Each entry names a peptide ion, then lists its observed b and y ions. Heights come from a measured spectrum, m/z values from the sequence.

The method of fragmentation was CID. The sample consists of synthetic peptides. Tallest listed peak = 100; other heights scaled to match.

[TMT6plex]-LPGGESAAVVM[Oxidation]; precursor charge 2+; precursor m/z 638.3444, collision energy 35
'265.122','29' <y2+>
'343.254','10' <b1+>
'364.190','7' <y3+>
'435.227','6' <y4+>
'497.328','3' <b3+>
'506.264','100' <y5+>
'554.350','2' <b4+>
'593.296','8' <y6+>
'683.393','5' <b5+>
'722.339','1' <y7+>
'770.425','4' <b6+>
'779.360','1' <y8+>
'841.462','9' <b7+>
'912.499','21' <b8+>
'933.435','9' <y10+>
'1011.567','61' <b9+>
'1110.636','22' <b10+>